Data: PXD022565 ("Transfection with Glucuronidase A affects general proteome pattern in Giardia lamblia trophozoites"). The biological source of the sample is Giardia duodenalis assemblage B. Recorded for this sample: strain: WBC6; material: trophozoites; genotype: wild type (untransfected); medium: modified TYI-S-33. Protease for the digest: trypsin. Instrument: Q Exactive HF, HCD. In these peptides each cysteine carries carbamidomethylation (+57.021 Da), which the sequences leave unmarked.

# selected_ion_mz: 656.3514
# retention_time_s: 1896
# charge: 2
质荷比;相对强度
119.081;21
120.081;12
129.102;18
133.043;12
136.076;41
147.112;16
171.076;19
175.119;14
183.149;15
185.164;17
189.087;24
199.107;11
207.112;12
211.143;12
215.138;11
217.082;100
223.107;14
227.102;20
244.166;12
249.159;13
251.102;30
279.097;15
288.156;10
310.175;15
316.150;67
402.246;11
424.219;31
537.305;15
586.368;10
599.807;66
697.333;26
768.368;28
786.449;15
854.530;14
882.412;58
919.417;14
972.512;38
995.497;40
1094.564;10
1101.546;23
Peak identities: y1+ (175.119) | a2+ (183.149) | b2+ (211.143) | y3+ (402.246) | y5+ (586.368) | y11++ (599.807) | y7+ (786.449) | y9+ (972.512) | y10+ (1101.546)
Call: LPEGEEAAILNR
Estimated confidence: 99%
PTMs: none; Molecular formula: C56H94N16O20; Mass error: +4.0 ppm; Precursor neutral mass: 1310.688 Da